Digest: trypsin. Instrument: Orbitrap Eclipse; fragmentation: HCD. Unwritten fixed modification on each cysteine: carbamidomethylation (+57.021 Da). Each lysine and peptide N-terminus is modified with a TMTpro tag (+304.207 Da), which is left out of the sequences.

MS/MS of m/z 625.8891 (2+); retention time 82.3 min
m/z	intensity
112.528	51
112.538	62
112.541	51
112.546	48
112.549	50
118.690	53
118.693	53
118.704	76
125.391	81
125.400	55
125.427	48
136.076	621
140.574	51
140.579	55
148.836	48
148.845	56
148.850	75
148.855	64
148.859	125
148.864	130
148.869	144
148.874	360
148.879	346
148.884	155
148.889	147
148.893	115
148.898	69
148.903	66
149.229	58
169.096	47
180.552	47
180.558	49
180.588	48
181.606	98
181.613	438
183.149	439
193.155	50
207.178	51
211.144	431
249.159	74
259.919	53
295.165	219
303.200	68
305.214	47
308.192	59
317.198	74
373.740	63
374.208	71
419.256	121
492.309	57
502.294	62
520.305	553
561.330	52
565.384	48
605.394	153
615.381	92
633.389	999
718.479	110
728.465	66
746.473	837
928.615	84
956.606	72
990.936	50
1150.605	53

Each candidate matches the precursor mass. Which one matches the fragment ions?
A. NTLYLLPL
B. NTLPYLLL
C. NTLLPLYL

C, namely NTLLPLYL.

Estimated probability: 0.95
Ions assigned: 295.165 -> y2 | 419.256 -> b1 | 520.305 -> b2 | 633.389 -> b3 | 746.473 -> b4 | 956.606 -> b6 | 502.294 -> b2-H2O | 615.381 -> b3-H2O | 728.465 -> b4-H2O | 492.309 -> a2 | 605.394 -> a3 | 718.479 -> a4 | 928.615 -> a6 | 183.149 -> LP-CO internal | 211.144 -> LP internal | 374.208 -> PLY internal | 136.076 -> imm. Y | 305.214 -> intact tag